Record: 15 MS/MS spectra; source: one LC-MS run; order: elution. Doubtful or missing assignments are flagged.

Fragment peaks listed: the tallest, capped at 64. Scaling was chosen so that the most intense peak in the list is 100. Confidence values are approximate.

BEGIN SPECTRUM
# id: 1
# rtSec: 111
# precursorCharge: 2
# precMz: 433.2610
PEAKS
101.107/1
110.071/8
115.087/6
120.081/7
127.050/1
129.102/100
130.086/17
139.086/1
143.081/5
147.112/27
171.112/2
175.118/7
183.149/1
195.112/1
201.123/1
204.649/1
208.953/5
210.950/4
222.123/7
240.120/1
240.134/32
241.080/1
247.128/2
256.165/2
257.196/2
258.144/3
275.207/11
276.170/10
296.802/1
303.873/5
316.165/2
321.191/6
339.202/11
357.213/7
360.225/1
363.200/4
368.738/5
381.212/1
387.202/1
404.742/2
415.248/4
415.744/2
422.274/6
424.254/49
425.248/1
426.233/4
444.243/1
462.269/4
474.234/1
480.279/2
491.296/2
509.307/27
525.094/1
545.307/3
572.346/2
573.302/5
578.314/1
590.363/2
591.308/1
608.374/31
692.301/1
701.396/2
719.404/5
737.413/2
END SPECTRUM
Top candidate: EKVSFKK
Confidence: confident, 98%
Peaks accounted for:
101.107: immonium K
120.081: immonium F
129.102: y1-18
130.086: y1-17
147.112: y1
240.134: b2-18
257.196: y2-18
258.144: b2
275.207: y2
276.170: int(FK)
339.202: b3-18
357.213: b3
360.225: y6-17^2+
363.200: int(SFK)
368.738: y6^2+
422.274: y3
424.254: parent-18^2+
426.233: b4-18
444.243: b4
462.269: int(KVSF)
491.296: y4-18
509.307: y4
573.302: b5-18
590.363: y5-18
591.308: b5
608.374: y5
701.396: b6-18
719.404: b6

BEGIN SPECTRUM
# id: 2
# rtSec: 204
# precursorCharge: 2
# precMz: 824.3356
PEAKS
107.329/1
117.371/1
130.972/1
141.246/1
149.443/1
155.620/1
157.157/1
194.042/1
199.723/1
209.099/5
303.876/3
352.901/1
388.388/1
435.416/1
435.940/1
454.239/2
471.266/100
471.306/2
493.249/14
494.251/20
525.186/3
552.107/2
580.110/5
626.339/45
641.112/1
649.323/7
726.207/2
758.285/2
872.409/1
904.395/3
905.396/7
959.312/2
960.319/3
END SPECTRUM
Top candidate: not identified

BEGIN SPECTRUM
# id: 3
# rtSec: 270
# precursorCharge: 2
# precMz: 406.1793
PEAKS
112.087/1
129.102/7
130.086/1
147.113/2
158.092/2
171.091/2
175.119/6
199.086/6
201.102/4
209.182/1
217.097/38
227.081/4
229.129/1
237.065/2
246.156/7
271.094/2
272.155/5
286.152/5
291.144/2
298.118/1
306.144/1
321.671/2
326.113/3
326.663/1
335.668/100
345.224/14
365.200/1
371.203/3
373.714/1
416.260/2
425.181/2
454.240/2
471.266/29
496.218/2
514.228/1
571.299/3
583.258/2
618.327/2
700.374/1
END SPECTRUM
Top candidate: no confident match

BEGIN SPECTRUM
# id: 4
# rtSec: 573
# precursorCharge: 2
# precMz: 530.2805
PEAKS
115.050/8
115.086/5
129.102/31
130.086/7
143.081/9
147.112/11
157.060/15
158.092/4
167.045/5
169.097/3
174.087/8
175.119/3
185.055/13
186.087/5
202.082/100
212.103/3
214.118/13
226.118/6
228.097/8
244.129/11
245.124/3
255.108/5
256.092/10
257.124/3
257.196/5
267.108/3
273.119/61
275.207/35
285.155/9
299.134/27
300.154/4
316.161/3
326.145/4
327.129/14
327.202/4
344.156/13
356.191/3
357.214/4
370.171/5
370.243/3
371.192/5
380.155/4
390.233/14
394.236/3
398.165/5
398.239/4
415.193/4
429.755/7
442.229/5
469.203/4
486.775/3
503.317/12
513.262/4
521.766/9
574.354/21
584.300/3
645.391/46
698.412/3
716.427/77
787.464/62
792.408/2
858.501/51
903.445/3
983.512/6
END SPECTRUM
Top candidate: unassigned
Seems to contain ions of: SNAAAAALDKK [z=2] - y1 147.112, b2 202.082, b3 273.119, y2 275.207, b4 344.156, y3 390.233, b5 415.193, y4 503.317, y5 574.354, y6 645.391, y7 716.427, y8 787.464, y9 858.501

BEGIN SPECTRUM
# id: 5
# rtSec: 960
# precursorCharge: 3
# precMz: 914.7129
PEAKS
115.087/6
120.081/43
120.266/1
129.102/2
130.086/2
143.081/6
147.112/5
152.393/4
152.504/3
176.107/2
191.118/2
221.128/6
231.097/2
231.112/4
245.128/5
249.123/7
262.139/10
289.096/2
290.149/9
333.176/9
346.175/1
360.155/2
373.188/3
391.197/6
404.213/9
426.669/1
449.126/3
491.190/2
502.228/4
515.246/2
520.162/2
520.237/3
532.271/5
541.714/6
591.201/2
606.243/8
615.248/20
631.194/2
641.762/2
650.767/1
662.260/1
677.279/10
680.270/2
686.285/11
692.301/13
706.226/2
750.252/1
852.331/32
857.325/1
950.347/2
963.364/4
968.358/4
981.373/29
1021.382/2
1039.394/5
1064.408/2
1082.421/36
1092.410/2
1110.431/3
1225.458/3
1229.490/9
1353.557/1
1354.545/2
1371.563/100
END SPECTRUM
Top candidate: unassigned

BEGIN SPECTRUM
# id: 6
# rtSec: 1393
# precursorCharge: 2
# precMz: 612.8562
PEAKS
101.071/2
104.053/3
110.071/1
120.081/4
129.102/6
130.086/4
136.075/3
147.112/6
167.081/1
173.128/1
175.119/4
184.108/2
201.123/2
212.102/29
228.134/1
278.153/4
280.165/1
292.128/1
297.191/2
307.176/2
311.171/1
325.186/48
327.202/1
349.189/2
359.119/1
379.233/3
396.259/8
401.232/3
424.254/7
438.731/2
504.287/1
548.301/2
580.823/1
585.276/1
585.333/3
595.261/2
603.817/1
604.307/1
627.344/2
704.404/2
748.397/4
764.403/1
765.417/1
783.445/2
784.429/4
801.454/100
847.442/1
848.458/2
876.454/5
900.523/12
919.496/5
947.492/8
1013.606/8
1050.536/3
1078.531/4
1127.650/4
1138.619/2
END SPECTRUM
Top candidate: no peptide assigned

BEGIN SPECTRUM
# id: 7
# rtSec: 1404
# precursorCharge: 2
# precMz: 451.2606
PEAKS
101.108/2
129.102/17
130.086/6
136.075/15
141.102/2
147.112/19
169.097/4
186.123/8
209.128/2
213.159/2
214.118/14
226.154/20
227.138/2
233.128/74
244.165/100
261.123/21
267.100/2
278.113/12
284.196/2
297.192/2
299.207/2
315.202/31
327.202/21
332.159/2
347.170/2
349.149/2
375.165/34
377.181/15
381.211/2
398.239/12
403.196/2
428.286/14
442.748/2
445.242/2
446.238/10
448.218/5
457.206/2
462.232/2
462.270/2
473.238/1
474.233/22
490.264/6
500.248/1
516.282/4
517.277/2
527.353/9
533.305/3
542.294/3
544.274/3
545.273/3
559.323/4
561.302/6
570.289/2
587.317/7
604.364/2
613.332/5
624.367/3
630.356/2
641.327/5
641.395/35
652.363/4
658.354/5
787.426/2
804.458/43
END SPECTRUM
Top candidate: unknown

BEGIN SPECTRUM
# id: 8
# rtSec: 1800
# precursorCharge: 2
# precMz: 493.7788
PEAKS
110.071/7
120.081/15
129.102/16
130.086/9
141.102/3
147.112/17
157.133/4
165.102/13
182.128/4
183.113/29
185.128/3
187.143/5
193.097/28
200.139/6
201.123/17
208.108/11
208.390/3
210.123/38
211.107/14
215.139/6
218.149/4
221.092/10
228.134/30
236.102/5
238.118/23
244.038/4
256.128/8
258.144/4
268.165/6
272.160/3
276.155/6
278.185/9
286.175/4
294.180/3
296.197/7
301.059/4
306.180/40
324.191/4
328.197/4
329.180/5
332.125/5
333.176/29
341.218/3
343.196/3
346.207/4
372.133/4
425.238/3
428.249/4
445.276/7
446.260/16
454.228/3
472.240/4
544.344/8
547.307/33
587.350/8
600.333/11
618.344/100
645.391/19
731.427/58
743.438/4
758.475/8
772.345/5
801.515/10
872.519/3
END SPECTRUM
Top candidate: unidentified
Seems to contain ions of: LNITVVQAK [z=2] - y1 147.112, y2 218.149, b2 228.134, b3 341.218, y3 346.207, y4 445.276, y5 544.344, y6 645.391, y7 758.475, y8 872.519

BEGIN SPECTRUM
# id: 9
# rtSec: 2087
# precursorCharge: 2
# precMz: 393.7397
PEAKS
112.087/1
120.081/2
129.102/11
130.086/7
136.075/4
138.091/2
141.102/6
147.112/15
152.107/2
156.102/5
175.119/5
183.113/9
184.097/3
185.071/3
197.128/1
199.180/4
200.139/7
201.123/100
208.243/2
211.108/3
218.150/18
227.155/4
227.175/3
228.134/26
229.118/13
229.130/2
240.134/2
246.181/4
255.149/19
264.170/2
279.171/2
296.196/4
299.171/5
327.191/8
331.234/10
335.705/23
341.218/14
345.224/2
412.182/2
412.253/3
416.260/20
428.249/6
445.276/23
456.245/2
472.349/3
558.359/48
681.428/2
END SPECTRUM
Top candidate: DLINLAK
Confidence: probable, 90%
Peaks accounted for:
129.102: y1-18
130.086: y1-17
147.112: y1
199.180: int(LI-28)
200.139: y2-18
201.123: a2
211.108: b2-18
218.150: y2
227.175: int(LI)
228.134: int(IN)
229.118: b2
299.171: int(NLA)
331.234: y3
341.218: int(LIN)
412.253: int(INLA)
428.249: y4-17
445.276: y4
456.245: b4
558.359: y5

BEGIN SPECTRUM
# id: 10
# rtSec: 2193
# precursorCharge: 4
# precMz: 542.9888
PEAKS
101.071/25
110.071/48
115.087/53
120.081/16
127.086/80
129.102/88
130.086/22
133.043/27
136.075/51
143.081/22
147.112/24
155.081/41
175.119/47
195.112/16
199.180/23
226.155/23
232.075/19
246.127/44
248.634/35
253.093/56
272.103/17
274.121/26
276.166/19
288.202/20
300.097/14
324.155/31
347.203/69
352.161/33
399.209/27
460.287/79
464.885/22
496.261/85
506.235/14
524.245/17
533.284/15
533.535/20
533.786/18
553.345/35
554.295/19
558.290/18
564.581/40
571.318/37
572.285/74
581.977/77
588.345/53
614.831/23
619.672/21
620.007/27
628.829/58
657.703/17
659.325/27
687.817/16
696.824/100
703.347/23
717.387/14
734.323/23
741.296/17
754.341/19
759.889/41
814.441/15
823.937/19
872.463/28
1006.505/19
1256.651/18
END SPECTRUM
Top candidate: no reliable match
Seems to contain ions of: DHVYLQLHHLPPEQLATR [z=4] - y1 175.119, b2 253.093, y2 276.166, y3 347.203, b3 352.161, y4 460.287, y5 588.345, y6 717.387, y7 814.441, b8 1006.505, b10 1256.651

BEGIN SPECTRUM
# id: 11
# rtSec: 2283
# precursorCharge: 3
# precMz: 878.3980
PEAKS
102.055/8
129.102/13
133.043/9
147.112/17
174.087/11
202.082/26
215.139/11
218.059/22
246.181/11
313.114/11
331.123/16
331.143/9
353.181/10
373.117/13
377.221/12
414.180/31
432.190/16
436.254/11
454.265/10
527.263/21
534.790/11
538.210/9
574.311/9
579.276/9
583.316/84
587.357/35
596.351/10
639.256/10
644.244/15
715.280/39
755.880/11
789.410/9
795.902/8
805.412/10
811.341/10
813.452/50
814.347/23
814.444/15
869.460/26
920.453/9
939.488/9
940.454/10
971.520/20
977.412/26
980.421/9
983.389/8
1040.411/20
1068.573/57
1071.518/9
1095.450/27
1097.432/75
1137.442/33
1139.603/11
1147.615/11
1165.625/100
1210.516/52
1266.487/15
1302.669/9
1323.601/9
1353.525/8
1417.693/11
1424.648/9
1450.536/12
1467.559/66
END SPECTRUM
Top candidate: unidentified
Seems to contain ions of: GC(cam)ITIIGGGDTATC(cam)C(cam)AK [z=2] - y1 147.112, b2 218.059, b3 331.143, b4 432.190, y4 538.210, y5 639.256, y7 811.341, y9 983.389, y10 1040.411, y11 1097.432, y12 1210.516, y13 1323.601, y14 1424.648

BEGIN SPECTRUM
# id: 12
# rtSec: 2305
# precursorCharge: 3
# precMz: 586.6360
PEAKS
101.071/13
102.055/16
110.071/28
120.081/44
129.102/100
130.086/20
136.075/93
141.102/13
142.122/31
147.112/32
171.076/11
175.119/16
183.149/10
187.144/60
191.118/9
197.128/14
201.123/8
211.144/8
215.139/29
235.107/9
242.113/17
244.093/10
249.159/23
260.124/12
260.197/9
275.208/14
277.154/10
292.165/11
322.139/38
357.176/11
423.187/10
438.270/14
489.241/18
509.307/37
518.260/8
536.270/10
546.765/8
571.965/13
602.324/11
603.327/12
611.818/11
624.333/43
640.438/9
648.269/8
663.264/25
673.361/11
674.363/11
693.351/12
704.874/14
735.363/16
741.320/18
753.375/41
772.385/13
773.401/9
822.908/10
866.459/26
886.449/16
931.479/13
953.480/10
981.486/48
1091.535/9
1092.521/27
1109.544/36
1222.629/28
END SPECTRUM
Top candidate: unknown

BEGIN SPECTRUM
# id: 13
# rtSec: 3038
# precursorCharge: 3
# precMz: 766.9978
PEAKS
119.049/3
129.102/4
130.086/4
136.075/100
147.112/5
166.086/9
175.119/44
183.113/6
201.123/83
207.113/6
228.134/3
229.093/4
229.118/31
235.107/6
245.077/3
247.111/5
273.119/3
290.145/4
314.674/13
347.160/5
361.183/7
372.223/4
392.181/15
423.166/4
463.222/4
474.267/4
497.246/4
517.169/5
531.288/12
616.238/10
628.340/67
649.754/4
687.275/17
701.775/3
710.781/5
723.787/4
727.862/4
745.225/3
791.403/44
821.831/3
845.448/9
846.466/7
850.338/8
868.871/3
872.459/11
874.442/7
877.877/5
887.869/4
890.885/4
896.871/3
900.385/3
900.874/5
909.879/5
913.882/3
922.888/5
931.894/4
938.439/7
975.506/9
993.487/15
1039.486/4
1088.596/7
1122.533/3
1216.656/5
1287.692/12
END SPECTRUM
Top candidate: none found

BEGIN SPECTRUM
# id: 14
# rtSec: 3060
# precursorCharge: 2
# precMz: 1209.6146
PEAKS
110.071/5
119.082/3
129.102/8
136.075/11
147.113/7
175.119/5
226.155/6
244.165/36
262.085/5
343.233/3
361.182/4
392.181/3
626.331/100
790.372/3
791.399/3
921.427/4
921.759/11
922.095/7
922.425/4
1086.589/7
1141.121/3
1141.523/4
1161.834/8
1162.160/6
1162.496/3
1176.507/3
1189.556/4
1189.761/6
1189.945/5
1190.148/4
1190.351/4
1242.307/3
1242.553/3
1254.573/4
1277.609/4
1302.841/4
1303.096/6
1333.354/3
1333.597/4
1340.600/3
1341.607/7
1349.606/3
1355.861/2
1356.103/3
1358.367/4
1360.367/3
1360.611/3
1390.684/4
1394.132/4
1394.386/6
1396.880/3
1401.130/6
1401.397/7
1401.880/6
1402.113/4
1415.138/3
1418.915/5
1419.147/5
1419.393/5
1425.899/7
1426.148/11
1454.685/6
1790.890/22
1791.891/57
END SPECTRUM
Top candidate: none found

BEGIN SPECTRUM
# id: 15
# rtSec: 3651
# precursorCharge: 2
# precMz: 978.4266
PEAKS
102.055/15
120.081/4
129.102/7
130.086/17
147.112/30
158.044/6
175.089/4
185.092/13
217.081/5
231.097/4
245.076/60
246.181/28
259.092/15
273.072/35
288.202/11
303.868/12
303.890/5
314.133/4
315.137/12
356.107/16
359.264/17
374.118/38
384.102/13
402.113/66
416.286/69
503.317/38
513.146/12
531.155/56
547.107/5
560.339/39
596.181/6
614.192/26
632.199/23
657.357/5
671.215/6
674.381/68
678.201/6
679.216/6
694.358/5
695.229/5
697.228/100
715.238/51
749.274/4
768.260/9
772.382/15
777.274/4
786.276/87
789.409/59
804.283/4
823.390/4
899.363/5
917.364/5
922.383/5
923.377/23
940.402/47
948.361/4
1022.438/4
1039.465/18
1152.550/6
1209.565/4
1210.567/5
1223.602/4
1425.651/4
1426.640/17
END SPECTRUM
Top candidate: none found

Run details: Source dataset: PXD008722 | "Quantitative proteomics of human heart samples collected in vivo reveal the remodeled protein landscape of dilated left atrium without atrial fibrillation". The biological source of the sample is Homo sapiens. The sample: material: right atrium biopsy; clinical group: mitral valve regurgitation; fraction: 11. Protein digestion was performed with trypsin. Note that the data were acquired on Q Exactive with HCD fragmentation.